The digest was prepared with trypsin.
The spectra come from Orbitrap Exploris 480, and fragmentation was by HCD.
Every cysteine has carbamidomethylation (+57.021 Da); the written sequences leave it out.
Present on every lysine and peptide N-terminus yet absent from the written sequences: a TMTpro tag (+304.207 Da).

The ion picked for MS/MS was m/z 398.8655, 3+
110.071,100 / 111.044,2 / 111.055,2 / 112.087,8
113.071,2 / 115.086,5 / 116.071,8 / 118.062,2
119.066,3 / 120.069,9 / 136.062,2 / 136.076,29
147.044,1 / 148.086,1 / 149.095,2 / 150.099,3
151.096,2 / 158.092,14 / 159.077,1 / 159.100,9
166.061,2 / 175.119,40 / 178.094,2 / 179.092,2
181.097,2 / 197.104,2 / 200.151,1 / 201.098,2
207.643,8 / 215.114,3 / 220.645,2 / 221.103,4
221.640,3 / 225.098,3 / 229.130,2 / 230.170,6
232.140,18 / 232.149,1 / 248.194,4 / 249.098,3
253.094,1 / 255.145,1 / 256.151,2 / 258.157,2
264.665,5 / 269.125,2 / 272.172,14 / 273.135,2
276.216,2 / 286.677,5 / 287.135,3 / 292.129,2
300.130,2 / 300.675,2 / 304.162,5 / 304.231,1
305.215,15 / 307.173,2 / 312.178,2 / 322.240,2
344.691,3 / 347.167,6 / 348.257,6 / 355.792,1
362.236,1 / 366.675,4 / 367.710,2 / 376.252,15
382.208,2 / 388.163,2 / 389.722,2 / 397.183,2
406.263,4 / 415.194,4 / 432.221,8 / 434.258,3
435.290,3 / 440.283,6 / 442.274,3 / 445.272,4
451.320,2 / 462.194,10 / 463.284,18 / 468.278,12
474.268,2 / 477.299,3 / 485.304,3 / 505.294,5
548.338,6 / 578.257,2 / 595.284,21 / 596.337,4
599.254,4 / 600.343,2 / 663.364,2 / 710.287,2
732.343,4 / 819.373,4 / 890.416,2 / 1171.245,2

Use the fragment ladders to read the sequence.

The precursor is at m/z 398.8655, its charge is 3+, and its neutral mass is 1193.575 Da.

The y-ion series, read from the C-terminus, with a start of 19.018 (water plus a proton):
y1 175.119: +156.101 = R
y2 232.140: +57.021 = G
y3 347.167: +115.027 = D
y4 462.194: +115.027 = D
y5 599.254: +137.060 = H
Mass difference, last y ion to MH+: 595.33 = a gap (could be Q + Y, after taking off the terminal +304.21, in either order)

Start at 1.007 (a proton) and follow the b series from the N-terminus:
b1 468.278: +467.271 = Y with the terminal +304.21
b2 596.337: +128.059 = Q

The assignment is YQHDDGR, and calculation gives its mass as 1193.575 Da.

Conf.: 99%
What each peak is: 110.071 is immonium H; 112.087 is immonium R-NH3; 136.076 is immonium Y; 158.092 is y1-NH3+; 175.119 is y1+; 215.114 is y2-NH3+; 225.098 is int(HD-CO); 232.140 is y2+; 253.094 is int(HD); 300.130 is y5++; 305.215 is tag ion; 347.167 is y3+; 440.283 is a1+; 462.194 is y4+; 468.278 is b1+; 596.337 is b2+; 599.254 is y5+; 710.287 is y6-NH3+